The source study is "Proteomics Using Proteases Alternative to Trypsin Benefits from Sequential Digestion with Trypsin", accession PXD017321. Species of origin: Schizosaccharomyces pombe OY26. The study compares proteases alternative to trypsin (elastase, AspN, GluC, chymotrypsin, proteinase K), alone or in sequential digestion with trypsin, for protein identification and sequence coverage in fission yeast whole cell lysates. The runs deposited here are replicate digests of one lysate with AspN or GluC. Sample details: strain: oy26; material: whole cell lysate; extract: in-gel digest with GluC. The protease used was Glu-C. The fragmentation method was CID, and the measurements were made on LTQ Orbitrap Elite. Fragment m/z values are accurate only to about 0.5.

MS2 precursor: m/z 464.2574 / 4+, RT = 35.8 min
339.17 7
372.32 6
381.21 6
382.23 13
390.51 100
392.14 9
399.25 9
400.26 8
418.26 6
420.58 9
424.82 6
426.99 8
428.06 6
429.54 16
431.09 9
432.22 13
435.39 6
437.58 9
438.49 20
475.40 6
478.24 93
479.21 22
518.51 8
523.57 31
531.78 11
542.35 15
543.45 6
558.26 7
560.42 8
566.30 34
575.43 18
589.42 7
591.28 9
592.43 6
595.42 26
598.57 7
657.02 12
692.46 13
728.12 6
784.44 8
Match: ASKLAAYNKKSTISSRE
How sure: very high, 99%
Other candidates: none close
Modified residues: none; Precursor mass error: -0.1 ppm; Cleavages seen: 8 of 16; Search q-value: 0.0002; Source protein: Histone H2B-alpha (htb1, P04913); Protein positions: 77-93; Protein's organism: Schizosaccharomyces pombe; Order not shown by the fragments: A1-K3, S11-T12, S14-E17
Fragment ions: 372.32 a4, 382.23 b4-18, 390.51 y7^2+, 438.49 y11^3+, 478.24 y4, 479.21 y4 isotope, 518.51 y9^2+, 523.57 y14^3+, 542.35 b6, 543.45 b6 isotope, 566.30 y15^3+ or y10-18^2+, 575.43 y10^2+, 591.28 y5, 657.02 y11^2+, 692.46 y6 or y12^2+, 728.12 y13^2+, 784.44 y14^2+